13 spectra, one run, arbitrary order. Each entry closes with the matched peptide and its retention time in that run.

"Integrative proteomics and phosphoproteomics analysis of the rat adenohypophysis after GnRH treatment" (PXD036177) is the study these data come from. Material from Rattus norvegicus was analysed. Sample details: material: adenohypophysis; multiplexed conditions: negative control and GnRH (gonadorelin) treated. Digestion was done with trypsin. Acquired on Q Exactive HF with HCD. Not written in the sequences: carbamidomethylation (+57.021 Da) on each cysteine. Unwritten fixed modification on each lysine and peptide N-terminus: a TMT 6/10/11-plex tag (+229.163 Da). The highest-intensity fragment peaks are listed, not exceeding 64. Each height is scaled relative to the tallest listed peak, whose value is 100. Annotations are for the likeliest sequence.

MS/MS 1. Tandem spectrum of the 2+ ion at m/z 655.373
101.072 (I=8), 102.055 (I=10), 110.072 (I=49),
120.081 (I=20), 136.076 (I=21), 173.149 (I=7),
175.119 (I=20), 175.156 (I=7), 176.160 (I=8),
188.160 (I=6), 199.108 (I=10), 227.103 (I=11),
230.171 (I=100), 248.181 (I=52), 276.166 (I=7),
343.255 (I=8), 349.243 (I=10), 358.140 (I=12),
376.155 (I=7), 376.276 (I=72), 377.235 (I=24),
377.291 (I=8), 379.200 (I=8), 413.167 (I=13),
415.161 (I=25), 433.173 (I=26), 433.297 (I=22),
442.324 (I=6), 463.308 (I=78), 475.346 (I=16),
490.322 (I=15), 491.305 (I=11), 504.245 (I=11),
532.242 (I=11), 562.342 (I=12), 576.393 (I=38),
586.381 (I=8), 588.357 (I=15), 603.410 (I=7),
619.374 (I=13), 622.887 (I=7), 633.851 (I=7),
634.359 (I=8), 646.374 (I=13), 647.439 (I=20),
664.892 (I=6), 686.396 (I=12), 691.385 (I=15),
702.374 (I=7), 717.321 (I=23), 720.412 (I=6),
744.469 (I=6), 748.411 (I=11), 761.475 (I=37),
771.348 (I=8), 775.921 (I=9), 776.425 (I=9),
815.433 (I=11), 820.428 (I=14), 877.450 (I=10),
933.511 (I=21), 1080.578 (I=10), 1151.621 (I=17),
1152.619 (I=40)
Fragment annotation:
* 102.06 = imm. E
* 120.08 = imm. F
* 230.17 = tag ion
* 349.24 = a_1
* 376.28 = y_1
* 377.24 = b_1
* 433.30 = y_2
* 490.32 = b_2
* 562.34 = y_3
* 619.37 = b_3
* 646.37 = precursor-H2O++
* 691.39 = y_4
* 720.41 = a_4
* 748.41 = b_4
* 820.43 = y_5
* 877.45 = b_5
* 933.51 = y_6
Top hit: FLEEEGK
Conf.: 0.99
RT: 34.8 min

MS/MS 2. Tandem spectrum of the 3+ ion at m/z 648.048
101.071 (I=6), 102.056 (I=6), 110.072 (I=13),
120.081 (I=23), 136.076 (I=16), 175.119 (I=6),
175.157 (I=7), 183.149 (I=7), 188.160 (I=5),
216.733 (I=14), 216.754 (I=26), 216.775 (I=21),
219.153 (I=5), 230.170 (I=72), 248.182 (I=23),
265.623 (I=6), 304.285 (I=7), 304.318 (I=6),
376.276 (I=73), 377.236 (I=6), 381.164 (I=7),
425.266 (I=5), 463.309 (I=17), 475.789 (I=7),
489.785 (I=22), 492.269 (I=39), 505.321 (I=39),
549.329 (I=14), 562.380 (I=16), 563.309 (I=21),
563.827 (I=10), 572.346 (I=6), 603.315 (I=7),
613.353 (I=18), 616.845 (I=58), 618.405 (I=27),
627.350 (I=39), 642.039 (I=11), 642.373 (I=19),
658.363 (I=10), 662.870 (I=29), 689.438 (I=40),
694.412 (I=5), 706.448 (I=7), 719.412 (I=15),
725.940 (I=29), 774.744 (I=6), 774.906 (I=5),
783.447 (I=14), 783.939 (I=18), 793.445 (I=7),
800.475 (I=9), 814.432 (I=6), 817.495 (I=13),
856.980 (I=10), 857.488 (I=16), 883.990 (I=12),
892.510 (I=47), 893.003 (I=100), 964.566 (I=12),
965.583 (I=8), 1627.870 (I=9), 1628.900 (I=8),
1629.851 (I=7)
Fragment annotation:
* 101.07 = imm. Q
* 102.06 = imm. E
* 120.08 = imm. F
* 230.17 = tag ion
* 376.28 = y_1
* 377.24 = b_1
* 425.27 = b_3++
* 489.79 = b_4++
* 492.27 = b_2
* 505.32 = y_2
* 618.41 = y_3
* 627.35 = b_6++
* 642.04 = precursor-H2O+++
* 642.37 = precursor-NH3+++
* 662.87 = b_7++
* 689.44 = y_4
* 719.41 = b_8++
* 725.94 = y_8++
* 783.45 = y_9++
* 783.94 = b_9++
* 800.48 = y_5-NH3
* 817.50 = y_5
* 964.57 = y_6
Top hit: FDKEFQALEK
Conf.: 0.99
RT: 44.1 min

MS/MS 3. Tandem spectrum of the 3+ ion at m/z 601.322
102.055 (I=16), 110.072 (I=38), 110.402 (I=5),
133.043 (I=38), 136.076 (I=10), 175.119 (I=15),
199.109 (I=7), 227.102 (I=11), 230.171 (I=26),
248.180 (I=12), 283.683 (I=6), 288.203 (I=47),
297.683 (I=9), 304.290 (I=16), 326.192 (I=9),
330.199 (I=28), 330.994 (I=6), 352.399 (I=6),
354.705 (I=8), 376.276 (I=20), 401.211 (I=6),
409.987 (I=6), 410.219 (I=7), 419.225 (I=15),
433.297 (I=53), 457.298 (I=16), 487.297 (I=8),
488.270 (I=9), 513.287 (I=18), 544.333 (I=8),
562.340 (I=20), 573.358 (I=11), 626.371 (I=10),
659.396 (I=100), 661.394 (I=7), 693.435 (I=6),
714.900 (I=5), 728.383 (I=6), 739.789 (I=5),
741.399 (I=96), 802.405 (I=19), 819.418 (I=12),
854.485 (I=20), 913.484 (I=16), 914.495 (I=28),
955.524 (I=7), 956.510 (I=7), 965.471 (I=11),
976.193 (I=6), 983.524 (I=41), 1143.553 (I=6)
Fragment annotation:
* 102.06 = imm. E
* 133.04 = imm. C(cam)
* 199.11 = int(PE-CO)
* 227.10 = int(PE)
* 230.17 = tag ion
* 330.20 = y_4++
* 376.28 = y_1
* 401.21 = y_5-H2O++
* 410.22 = y_5++
* 433.30 = y_2
* 513.29 = b_3
* 544.33 = y_3-H2O
* 562.34 = y_3
* 626.37 = b_4
* 659.40 = y_4
* 741.40 = b_5
* 819.42 = y_5
* 854.49 = b_6
* 955.52 = a_7
* 983.52 = b_7
* 1143.55 = b_8
Top hit: GPEIDIECPEGK
Conf.: 0.99
Likely co-fragmented peptide: IGGHGGEYGEEALQR (3+), giving y_1 175.12, b_3 457.30, y_4 487.30, y_7 802.41, y_8 965.47
RT: 37.2 min

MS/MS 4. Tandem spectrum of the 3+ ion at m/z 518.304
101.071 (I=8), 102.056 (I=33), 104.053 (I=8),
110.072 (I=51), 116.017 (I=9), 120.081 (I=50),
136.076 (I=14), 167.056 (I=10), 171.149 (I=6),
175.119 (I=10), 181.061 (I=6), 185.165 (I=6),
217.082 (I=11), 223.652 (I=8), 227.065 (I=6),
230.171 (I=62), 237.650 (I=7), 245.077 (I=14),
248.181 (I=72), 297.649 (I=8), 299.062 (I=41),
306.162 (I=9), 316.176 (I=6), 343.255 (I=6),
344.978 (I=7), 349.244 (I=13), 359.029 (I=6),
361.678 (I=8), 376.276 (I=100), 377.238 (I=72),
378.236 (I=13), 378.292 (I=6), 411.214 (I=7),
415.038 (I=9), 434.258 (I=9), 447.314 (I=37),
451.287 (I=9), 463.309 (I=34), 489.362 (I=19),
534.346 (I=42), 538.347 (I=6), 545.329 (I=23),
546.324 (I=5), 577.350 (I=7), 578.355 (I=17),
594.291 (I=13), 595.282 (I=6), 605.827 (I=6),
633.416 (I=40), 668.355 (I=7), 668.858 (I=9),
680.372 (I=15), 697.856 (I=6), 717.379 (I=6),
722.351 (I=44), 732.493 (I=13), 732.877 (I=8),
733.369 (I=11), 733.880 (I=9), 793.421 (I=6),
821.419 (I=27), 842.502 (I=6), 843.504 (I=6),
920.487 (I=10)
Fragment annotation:
* 101.07 = imm. Q
* 120.08 = imm. F
* 230.17 = tag ion
* 376.28 = y_1
* 434.26 = b_2
* 463.31 = y_2
* 534.35 = y_3
* 594.29 = b_3
* 633.42 = y_4
* 722.35 = b_4
* 793.42 = a_5
* 821.42 = b_5
* 920.49 = b_6
Top hit: GFCQVVVASK
Conf.: 0.98
RT: 38.5 min

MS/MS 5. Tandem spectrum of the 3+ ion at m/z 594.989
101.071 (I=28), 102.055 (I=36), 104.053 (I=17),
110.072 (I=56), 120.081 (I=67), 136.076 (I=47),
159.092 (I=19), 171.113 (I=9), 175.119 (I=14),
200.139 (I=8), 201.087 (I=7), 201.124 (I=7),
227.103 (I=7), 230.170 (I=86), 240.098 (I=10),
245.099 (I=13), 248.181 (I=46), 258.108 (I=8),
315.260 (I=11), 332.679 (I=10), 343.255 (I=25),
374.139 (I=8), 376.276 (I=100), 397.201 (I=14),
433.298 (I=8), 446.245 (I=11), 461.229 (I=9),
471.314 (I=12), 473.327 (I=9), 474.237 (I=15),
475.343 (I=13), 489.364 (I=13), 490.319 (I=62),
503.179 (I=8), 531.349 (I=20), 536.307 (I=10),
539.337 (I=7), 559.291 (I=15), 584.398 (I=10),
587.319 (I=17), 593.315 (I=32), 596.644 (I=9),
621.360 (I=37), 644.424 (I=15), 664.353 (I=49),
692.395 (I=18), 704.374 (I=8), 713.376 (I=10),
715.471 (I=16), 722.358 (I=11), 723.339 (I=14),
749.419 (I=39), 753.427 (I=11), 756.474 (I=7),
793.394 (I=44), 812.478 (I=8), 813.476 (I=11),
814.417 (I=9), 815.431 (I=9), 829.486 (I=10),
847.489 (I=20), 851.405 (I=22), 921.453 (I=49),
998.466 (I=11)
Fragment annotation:
* 101.07 = imm. Q
* 102.06 = imm. E
* 104.05 = imm. M
* 120.08 = imm. F
* 230.17 = tag ion
* 376.28 = y_1
* 446.25 = b_2
* 490.32 = y_2
* 593.32 = b_3
* 621.36 = y_3
* 664.35 = b_4
* 692.40 = y_4
* 749.42 = y_5
* 793.39 = b_5
* 921.45 = b_6
Top hit: TDFAEQLGAMNK
Conf.: 0.99
RT: 44.1 min

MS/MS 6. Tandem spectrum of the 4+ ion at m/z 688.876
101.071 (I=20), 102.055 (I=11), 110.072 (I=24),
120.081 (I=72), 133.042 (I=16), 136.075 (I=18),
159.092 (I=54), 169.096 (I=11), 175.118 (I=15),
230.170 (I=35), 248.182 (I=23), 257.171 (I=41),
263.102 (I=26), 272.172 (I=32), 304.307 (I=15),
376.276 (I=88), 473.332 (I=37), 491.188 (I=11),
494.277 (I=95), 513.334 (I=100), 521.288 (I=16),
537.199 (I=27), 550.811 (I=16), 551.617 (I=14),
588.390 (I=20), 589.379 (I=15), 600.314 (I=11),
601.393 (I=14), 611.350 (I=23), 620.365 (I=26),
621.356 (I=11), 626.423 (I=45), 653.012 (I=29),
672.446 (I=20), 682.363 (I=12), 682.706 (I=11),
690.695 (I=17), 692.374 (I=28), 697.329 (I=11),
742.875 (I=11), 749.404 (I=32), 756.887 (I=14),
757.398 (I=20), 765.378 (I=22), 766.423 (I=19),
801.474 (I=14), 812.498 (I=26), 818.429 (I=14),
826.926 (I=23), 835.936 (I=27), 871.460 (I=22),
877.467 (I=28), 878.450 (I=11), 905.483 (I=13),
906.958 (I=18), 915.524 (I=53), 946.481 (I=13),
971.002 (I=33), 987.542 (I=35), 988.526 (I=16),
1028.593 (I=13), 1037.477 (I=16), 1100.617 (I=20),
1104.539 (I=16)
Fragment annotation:
* 101.07 = imm. Q
* 102.06 = imm. E
* 110.07 = imm. H
* 120.08 = imm. F
* 159.09 = imm. W
* 169.10 = int(PA)
* 230.17 = tag ion
* 257.17 = y_2++
* 376.28 = y_1
* 494.28 = b_6++
* 513.33 = y_2
* 550.81 = b_7++
* 551.62 = y_13+++
* 626.42 = y_3
* 692.37 = b_10++
* 742.88 = y_11++
* 756.89 = b_11++
* 812.50 = y_4
* 818.43 = y_13-NH3++
* 826.93 = y_13++
* 835.94 = b_13++
* 871.46 = b_14++
* 906.96 = b_15++
* 971.00 = b_16++
* 987.54 = b_6
* 1100.62 = b_7
Top hit: RFPLEDIPADETGAAQWLHK
Conf.: 0.99
RT: 47.1 min

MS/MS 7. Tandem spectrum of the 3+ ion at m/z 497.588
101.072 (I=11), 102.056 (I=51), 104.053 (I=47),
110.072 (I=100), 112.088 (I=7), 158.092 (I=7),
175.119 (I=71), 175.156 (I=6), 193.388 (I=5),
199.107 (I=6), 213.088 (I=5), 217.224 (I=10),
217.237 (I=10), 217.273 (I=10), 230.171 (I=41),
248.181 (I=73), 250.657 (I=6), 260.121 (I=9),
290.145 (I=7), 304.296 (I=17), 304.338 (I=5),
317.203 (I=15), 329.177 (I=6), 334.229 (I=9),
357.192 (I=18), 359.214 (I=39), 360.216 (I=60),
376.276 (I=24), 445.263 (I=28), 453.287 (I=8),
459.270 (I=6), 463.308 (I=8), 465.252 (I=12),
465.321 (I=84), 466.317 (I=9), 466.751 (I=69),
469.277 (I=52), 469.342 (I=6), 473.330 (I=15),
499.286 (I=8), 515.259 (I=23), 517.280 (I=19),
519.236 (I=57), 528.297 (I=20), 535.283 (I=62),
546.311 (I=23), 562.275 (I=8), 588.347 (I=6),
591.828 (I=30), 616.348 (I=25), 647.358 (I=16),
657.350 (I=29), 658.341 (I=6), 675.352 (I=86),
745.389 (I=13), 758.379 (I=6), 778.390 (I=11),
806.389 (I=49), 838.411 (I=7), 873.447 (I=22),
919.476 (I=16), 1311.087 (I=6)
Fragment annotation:
* 101.07 = imm. Q
* 102.06 = imm. E
* 112.09 = imm. R-NH3
* 158.09 = y_1-NH3
* 175.12 = y_1
* 230.17 = tag ion
* 260.12 = y_4++
* 359.21 = b_1
* 517.28 = b_3
* 519.24 = y_4
* 616.35 = b_4
* 745.39 = b_5
* 873.45 = b_6
Top hit: EGTVEQVPCSR
Conf.: 0.99
RT: 18.1 min

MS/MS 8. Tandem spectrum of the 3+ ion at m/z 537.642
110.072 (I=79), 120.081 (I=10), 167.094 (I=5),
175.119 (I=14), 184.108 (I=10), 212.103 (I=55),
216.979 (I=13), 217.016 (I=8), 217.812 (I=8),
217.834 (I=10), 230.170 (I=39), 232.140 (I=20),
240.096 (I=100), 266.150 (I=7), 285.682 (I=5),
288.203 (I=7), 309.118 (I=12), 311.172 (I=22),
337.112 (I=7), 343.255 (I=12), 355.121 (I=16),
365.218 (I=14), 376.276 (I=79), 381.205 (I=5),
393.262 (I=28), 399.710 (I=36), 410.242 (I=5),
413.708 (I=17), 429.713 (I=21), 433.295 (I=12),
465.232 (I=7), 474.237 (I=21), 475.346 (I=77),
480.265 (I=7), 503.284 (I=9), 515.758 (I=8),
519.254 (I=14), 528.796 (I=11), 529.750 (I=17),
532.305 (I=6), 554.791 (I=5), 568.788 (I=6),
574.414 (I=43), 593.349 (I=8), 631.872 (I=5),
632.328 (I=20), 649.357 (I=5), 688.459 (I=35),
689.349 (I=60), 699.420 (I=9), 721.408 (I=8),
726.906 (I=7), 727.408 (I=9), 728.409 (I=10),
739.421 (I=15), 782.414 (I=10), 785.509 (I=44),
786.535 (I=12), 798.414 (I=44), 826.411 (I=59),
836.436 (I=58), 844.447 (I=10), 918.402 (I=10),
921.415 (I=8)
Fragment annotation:
* 110.07 = imm. H
* 184.11 = int(PN-CO)
* 212.10 = int(PN)
* 230.17 = tag ion
* 311.17 = int(PNV)
* 343.26 = b_1
* 376.28 = y_1
* 393.26 = y_5++
* 410.24 = int(PNVV)
* 413.71 = b_5++
* 475.35 = y_2
* 503.28 = b_2
* 519.25 = b_7++
* 568.79 = b_8++
* 574.41 = y_3
* 632.33 = b_3
* 688.46 = y_4
* 689.35 = b_4
* 785.51 = y_5
* 798.41 = a_5
* 826.41 = b_5
Top hit: LCEGHPNVVK
Conf.: 0.99
RT: 23.6 min

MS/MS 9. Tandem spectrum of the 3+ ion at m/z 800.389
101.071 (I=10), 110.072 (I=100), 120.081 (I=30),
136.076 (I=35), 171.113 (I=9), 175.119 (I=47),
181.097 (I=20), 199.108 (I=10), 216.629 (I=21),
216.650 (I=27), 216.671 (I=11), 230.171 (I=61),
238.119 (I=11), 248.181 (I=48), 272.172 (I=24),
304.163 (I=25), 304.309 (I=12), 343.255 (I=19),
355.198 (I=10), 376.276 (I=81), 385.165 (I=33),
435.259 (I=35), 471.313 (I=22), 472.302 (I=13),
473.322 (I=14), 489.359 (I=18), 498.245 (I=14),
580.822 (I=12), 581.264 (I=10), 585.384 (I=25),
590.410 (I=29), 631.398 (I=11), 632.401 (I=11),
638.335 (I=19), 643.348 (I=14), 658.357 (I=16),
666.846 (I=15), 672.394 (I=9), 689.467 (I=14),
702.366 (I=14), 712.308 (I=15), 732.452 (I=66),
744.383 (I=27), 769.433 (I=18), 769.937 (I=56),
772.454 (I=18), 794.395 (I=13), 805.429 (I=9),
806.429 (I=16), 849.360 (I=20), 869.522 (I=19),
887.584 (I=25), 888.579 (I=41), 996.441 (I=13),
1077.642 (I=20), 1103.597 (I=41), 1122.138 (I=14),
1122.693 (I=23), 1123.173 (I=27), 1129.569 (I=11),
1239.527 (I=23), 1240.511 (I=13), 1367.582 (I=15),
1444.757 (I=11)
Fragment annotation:
* 101.07 = imm. Q
* 110.07 = imm. H
* 120.08 = imm. F
* 136.08 = imm. Y
* 175.12 = y_1
* 230.17 = tag ion
* 343.26 = b_1
* 435.26 = b_5++
* 472.30 = b_2
* 580.82 = b_7++
* 581.26 = y_4
* 585.38 = b_3
* 638.34 = b_8++
* 666.85 = b_9++
* 702.37 = b_10++
* 712.31 = y_5
* 732.45 = b_4
* 794.40 = precursor-H2O+++
* 869.52 = b_5
* 996.44 = y_7
* 1239.53 = y_10
* 1367.58 = y_11
Top hit: IELFHYQDGAFHMQYDR
Conf.: 0.99
RT: 45.0 min

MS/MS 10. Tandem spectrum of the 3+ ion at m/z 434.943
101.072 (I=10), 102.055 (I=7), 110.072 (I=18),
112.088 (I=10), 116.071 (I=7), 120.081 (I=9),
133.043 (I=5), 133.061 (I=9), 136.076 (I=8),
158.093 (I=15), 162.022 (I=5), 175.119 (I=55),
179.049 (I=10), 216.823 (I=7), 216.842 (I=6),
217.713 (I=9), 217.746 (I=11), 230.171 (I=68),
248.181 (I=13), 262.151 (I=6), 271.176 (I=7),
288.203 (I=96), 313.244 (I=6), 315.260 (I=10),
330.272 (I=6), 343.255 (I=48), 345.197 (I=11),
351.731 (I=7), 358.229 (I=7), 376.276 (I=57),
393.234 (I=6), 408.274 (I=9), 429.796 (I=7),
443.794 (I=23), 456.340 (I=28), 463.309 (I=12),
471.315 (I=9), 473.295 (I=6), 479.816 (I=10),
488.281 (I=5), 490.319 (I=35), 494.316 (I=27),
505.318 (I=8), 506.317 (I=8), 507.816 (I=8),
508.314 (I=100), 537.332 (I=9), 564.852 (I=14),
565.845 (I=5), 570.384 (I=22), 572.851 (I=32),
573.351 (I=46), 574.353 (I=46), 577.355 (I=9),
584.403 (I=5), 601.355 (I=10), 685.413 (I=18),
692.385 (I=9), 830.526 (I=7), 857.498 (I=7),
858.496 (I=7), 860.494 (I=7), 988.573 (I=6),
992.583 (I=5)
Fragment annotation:
* 102.06 = imm. E
* 112.09 = imm. R-NH3
* 158.09 = y_1-NH3
* 175.12 = y_1
* 230.17 = tag ion
* 271.18 = y_2-NH3
* 288.20 = y_2
* 345.20 = b_1
* 351.73 = b_2++
* 408.27 = b_3++
* 443.79 = b_4++
* 479.82 = y_6++
* 488.28 = y_4
* 508.31 = b_5++
* 564.85 = b_6++
Top hit: DKLAELR
Conf.: 0.98
RT: 26.1 min

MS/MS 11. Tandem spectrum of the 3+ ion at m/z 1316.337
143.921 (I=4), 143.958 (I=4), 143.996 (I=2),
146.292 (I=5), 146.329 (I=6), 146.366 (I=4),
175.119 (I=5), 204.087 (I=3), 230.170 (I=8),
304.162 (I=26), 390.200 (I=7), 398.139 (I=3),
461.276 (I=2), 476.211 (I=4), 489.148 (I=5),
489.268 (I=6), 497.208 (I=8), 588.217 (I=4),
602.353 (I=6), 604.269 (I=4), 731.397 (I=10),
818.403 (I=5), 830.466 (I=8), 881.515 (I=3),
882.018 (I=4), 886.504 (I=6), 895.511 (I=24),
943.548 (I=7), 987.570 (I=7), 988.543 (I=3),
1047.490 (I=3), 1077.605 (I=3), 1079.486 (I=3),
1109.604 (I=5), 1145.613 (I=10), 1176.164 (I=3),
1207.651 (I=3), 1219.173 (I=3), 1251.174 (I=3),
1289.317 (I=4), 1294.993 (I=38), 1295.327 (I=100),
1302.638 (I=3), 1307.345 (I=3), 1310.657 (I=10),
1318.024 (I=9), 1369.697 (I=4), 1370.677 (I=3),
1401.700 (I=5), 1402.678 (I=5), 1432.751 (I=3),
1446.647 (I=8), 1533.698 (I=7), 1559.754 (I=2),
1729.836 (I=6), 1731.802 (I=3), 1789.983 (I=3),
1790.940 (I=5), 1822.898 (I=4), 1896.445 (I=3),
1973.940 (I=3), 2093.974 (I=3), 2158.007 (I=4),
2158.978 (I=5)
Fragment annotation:
* 175.12 = y_1
* 230.17 = tag ion
* 304.16 = y_2
* 390.20 = b_1
* 461.28 = a_2
* 476.21 = y_4
* 489.27 = b_2
* 602.35 = b_3
* 604.27 = y_5
* 731.40 = b_4
* 818.40 = y_7
* 830.47 = b_5
* 886.50 = b_12-H2O++
* 895.51 = b_12++
* 943.55 = b_6
* 1047.49 = y_19-CH4SO++
* 1079.49 = y_19++
* 1109.60 = b_16++
* 1145.61 = b_8
* 1207.65 = b_18++
* 1251.17 = b_19++
* 1310.66 = precursor-NH3+++
* 1369.70 = y_23-CH4SO++
* 1401.70 = y_23++
* 1432.75 = b_11
* 1446.65 = y_12
* 1533.70 = y_13
* 2093.97 = y_19-CH4SO
* 2158.01 = y_19
Top hit: CVLEVISDSLSKPSPM[+15.9949]PVSPECLETLQGDER
Conf.: 0.99
RT: 50.3 min

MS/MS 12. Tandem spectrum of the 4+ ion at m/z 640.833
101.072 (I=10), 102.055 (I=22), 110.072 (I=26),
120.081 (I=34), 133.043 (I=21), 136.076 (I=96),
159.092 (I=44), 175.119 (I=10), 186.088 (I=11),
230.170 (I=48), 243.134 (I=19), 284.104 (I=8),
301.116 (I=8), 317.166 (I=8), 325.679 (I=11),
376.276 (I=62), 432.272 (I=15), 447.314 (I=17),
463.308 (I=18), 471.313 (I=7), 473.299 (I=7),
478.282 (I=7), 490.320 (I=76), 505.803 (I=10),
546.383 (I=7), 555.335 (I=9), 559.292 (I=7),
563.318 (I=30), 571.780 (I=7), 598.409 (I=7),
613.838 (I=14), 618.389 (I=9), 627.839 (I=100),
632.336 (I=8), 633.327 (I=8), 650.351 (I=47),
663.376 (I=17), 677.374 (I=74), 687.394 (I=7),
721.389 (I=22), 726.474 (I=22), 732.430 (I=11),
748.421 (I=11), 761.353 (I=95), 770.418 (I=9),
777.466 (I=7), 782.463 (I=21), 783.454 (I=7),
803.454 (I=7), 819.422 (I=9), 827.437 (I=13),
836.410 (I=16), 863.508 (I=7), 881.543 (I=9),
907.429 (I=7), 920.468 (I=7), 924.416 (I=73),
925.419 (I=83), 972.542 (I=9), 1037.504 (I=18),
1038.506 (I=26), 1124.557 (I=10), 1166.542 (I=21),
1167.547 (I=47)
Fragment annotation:
* 101.07 = imm. Q
* 102.06 = imm. E
* 110.07 = imm. H
* 120.08 = imm. F
* 133.04 = imm. C(cam)
* 159.09 = imm. W
* 186.09 = int(NA)
* 230.17 = tag ion
* 301.12 = int(NAD)
* 317.17 = y_3-NH3++
* 325.68 = y_3++
* 376.28 = y_1
* 432.27 = b_6++
* 473.30 = y_2-NH3
* 490.32 = y_2
* 505.80 = b_7++
* 563.32 = b_8++
* 598.41 = b_4
* 627.84 = b_9++
* 633.33 = y_3-NH3
* 650.35 = y_3
* 677.37 = b_10++
* 721.39 = y_4
* 726.47 = b_5
* 770.42 = b_11++
* 827.44 = b_12++
* 836.41 = y_5
* 920.47 = b_14++
Top hit: ALIAQHFDEVWNADACNK
Conf.: 0.99
RT: 46.1 min

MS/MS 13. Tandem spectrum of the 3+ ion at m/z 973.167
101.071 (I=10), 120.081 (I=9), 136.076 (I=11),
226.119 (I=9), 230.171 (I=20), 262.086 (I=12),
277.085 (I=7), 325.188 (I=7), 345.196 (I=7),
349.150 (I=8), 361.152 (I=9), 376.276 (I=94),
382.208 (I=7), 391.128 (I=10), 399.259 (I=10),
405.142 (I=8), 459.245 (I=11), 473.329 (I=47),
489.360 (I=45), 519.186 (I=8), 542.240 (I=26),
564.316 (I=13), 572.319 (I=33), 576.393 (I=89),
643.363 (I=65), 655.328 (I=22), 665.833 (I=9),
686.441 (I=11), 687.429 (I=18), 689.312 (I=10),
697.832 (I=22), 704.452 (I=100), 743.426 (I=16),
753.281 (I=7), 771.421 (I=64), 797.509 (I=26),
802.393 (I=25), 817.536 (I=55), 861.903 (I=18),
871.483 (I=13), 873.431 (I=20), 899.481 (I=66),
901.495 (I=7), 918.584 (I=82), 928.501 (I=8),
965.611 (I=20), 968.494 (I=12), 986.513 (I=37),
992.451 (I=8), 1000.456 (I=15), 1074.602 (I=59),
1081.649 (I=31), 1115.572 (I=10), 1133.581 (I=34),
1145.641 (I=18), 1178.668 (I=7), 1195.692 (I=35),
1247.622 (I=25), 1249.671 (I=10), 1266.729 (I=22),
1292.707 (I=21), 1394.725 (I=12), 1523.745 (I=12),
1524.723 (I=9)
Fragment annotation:
* 101.07 = imm. Q
* 120.08 = imm. F
* 136.08 = imm. Y
* 230.17 = tag ion
* 262.09 = int(NM[+15.9949])
* 277.09 = int(M[+15.9949]E)
* 345.20 = b_1
* 349.15 = int(SFN)
* 376.28 = y_1
* 391.13 = int(NM[+15.9949]E)
* 405.14 = int(M[+15.9949]EQ)
* 459.25 = b_2
* 489.36 = y_2
* 519.19 = int(NM[+15.9949]EQ)
* 572.32 = b_3
* 576.39 = y_3
* 643.36 = b_4
* 686.44 = y_4-H2O
* 687.43 = y_4-NH3
* 704.45 = y_4
* 743.43 = a_5
* 771.42 = b_5
* 817.54 = y_5
* 871.48 = a_6
* 899.48 = b_6
* 918.58 = y_6
* 968.49 = b_7-H2O
* 986.51 = b_7
* 1081.65 = y_7
* 1115.57 = b_8-H2O
* 1133.58 = b_8
* 1178.67 = y_8-NH3
* 1195.69 = y_8
* 1247.62 = b_9
* 1266.73 = y_9
Top hit: DNLAQQSFNM[+15.9949]EQANYTIQSLK
Conf.: 0.99
RT: 45.1 min